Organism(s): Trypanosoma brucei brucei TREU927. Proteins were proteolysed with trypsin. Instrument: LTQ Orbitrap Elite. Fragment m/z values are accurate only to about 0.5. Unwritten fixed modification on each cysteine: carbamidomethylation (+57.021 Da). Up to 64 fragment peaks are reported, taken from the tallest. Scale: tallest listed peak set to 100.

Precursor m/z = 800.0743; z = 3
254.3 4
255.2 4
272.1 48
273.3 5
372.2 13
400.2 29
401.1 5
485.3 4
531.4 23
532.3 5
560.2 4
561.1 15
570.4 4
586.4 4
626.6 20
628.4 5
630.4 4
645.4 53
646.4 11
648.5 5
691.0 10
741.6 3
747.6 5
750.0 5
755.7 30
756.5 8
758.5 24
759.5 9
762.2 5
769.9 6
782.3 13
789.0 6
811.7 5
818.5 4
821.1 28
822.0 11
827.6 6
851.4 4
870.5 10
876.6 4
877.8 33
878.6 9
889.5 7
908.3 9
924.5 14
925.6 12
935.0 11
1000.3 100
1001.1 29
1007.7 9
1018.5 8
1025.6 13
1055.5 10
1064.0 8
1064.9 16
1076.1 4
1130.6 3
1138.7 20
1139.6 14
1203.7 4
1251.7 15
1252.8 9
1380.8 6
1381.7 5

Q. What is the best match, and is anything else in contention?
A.
- TPGPTVEEITLLEEMINMQPR: very strong

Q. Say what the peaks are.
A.
m/z 272.1: y2
m/z 400.2: y3
m/z 531.4: y4
m/z 645.4: y5
m/z 758.5: y6
m/z 889.5: y7
m/z 1018.5: y8
m/z 924.5: b9
m/z 1025.6: b10
m/z 1138.7: b11
m/z 1251.7: b12
m/z 626.6: b12²⁺
m/z 1380.8: b13
m/z 691.0: b13²⁺
m/z 755.7: b14²⁺
m/z 821.1: b15²⁺
m/z 877.8: b16²⁺
m/z 935.0: b17²⁺
m/z 1000.3: b18²⁺
m/z 1064.0: b19²⁺
m/z 628.4: y5-NH3
m/z 1130.6: y9-NH3
m/z 561.1: b11-H2O²⁺
m/z 401.1: y3 isotope
m/z 532.3: y4 isotope
m/z 646.4: y5 isotope
m/z 759.5: y6 isotope
m/z 1139.6: b11 isotope
m/z 1252.8: b12 isotope
m/z 1381.7: b13 isotope

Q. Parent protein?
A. Uncharacterized protein (Tb10.70.5900, Q38C50), residues 579 to 599.

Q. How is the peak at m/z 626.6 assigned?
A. At m/z 626.6 the ion is b12²⁺, which denotes the first 12 residues (TPGPTVEEITLL), charge 2+.

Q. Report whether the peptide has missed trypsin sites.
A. Count: 0.

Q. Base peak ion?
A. The peak at m/z 1000.3 is b18²⁺: the first 18 residues (TPGPTVEEITLLEEMINM), charge 2+.